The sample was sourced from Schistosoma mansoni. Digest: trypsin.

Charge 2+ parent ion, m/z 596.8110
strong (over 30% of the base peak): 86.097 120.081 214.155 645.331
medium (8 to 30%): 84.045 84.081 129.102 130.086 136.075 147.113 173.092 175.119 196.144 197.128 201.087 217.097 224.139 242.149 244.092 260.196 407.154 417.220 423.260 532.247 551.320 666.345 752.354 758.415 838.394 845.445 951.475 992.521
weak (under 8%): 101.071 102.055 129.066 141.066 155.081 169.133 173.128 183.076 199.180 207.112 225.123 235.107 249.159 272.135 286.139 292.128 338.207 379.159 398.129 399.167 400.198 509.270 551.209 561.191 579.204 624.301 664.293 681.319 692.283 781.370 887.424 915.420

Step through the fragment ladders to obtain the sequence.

Precursor m/z 596.8110 at 2+ works out to 1191.607 Da neutral mass.

Reading the y ions from the C-terminus, with water plus a proton (19.018) as the start:
y1 147.113: +128.095 = K
y2 260.196: +113.083 = L/I
y3 423.260: +163.064 = Y
y? 551.320: +128.060 = a gap consistent with Q, or A + G
y? 666.345: +115.025 = perhaps D
y? 781.370: +115.025 = D
y? 838.394: +57.024 = G
y? 951.475: +113.081 = L/I
Going from the last y ion to the whole peptide (MH+): 241.14 = a gap consistent with L/I + Q

These steps get as far as [gap 241.14]LGD[gap 115.025][gap 128.060]YLK, leaving the gaps open. Any L could be I.

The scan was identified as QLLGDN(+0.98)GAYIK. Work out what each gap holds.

The gap of 241.14 is QL, calculated 241.143.
The gap of 115.025 is N(+0.98), calculated 115.027.
The gap of 128.060 is GA, calculated 128.059.
The peptide's calculated mass is 1191.614 Da.

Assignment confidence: near certain
Matched peaks:
immonium Q-NH3 84.045
immonium K-NH3 84.081
immonium L/I 86.097
a1 101.071
internal-GA 129.066
y1-H2O 129.102
y1-NH3 130.086
immonium Y 136.075
y1 147.113
internal-AY-CO 207.112
a2 214.155
b2-H2O 224.139
b2-NH3 225.123
internal-AY 235.107
b2 242.149
internal-N(+0.98)GA 244.092
y2 260.196
internal-LGD 286.139
internal-GAY 292.128
b3-NH3 338.207
internal-N(+0.98)GAY 407.154
y3 423.260
b5-H2O 509.270
y5 551.320
b6-H2O 624.301
y6 666.345
b7-H2O 681.319
b8-H2O 752.354
y7 781.370
y8 838.394
b9-H2O 915.420
y9 951.475